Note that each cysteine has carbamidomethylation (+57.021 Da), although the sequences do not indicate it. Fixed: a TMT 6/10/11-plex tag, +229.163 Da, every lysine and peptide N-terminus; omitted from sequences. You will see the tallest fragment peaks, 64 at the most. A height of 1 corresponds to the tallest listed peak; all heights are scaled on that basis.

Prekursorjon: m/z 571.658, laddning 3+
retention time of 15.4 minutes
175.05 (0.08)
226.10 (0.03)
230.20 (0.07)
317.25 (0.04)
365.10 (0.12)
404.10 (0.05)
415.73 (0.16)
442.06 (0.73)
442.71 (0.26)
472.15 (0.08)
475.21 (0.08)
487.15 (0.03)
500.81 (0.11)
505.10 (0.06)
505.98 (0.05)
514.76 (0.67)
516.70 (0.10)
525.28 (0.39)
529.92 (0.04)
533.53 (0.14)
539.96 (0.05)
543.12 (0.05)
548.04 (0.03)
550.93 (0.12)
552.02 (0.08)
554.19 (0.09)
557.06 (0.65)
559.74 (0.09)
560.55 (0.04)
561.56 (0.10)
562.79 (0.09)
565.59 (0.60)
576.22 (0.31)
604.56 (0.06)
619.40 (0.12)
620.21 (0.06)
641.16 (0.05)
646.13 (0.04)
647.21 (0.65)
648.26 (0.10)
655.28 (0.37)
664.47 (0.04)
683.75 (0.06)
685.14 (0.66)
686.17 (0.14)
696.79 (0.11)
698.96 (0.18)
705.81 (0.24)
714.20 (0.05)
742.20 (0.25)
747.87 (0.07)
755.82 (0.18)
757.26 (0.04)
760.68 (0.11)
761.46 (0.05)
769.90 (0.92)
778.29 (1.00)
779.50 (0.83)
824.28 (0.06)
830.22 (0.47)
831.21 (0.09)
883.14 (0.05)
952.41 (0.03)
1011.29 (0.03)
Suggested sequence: SSTAAPQRPIATQR (very high)
Mods: only the fixed ones | Formula: C69[13C]4H126N23[15N]O23 | Monoisotopic mass: 1711.9532 Da | Bonds covered: 8 of 13 | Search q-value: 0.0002 | Species: Mus musculus | Neutral mass: 1711.952 Da | Order taken from the database: S2-T3, P6-R8, P9-I10, A11-T12
Identified fragments:
175.05 (0.08) y1
226.10 (0.03) n/a
230.20 (0.07) n/a
317.25 (0.04) b1
365.10 (0.12) n/a
404.10 (0.05) n/a
415.73 (0.16) n/a
442.06 (0.73) n/a
442.71 (0.26) n/a
472.15 (0.08) n/a
475.21 (0.08) y4
487.15 (0.03) b3-18
500.81 (0.11) n/a
505.10 (0.06) b3
505.98 (0.05) n/a
514.76 (0.67) b8^2+
516.70 (0.10) n/a
525.28 (0.39) n/a
529.92 (0.04) n/a
533.53 (0.14) y9^2+
539.96 (0.05) n/a
543.12 (0.05) n/a
548.04 (0.03) n/a
550.93 (0.12) n/a
552.02 (0.08) n/a
554.19 (0.09) b9-18^2+
557.06 (0.65) n/a
559.74 (0.09) n/a
560.55 (0.04) n/a
561.56 (0.10) n/a
562.79 (0.09) n/a
565.59 (0.60) precursor-18^3+
576.22 (0.31) b4
604.56 (0.06) n/a
619.40 (0.12) n/a
620.21 (0.06) n/a
641.16 (0.05) n/a
646.13 (0.04) n/a
647.21 (0.65) b5
648.26 (0.10) b5 13C
655.28 (0.37) y12^2+ or b11^2+
664.47 (0.04) n/a
683.75 (0.06) n/a
685.14 (0.66) y6
686.17 (0.14) y6 13C
696.79 (0.11) b12-18^2+
698.96 (0.18) y13^2+
705.81 (0.24) b12^2+
714.20 (0.05) n/a
742.20 (0.25) n/a
747.87 (0.07) n/a
755.82 (0.18) n/a
757.26 (0.04) n/a
760.68 (0.11) n/a
761.46 (0.05) n/a
769.90 (0.92) b13^2+
778.29 (1.00) n/a
779.50 (0.83) n/a
824.28 (0.06) n/a
830.22 (0.47) n/a
831.21 (0.09) n/a
883.14 (0.05) n/a
952.41 (0.03) y8-17
1011.29 (0.03) n/a

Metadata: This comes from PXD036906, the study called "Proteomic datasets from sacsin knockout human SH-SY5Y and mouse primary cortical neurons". The specimen is from Mus musculus. Enzyme: trypsin. The fragmentation method was CID. Fragment tolerance: 0.5 m/z.